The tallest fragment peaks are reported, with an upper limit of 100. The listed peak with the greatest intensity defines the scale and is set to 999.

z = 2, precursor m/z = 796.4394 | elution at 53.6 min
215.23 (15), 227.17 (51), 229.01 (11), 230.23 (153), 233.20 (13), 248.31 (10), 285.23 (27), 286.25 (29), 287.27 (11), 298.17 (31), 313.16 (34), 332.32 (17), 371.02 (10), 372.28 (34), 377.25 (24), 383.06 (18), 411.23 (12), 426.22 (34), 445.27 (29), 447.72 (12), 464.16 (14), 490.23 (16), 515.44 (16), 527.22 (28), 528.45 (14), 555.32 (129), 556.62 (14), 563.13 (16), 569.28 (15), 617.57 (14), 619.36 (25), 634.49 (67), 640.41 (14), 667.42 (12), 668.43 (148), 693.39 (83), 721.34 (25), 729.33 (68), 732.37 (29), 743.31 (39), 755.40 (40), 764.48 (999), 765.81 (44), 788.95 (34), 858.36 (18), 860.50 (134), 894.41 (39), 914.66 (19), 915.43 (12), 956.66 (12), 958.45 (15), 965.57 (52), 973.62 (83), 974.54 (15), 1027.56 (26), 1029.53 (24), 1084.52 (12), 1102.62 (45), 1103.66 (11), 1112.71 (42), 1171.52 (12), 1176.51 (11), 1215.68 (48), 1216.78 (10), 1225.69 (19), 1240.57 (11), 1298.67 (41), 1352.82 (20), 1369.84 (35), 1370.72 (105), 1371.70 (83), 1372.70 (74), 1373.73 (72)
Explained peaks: 634.49 -> y6, 860.50 -> y8 +PE, 973.62 -> y9 +L, 1102.62 -> y10 +E, 1215.68 -> y11 +L, 377.25 -> b1 +(tmt)-M(ox), 619.36 -> b3 +LE, 732.37 -> b4 +L, 1029.53 -> b7 +PEA, 285.23 -> y3-H2O, 286.25 -> y3-NH3, 974.54 -> y9 13C, 1103.66 -> y10 13C, 1216.78 -> y11 13C
Assignment: (tmt)-M(ox)LELPEAFLAGR
ID confidence: 90%
Elemental formula: C69[13C]4H119N16[15N]O20S
Share of listed intensity explained: 16%
Bond coverage: 6 of 11
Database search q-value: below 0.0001
Source protein: Aromatic-L-amino-acid decarboxylase (Ddc, O88533)
Location: 125-136
Protein's organism: Mus musculus
Order not fixed by the main ion series: P5-E6, F8-R12

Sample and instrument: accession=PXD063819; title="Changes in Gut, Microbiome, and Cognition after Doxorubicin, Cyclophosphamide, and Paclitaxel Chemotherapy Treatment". Species of origin: Mus musculus. The proteins were cleaved with trypsin. The instrument was Orbitrap Eclipse. Fragment masses are of low resolution, good to about 0.5 m/z.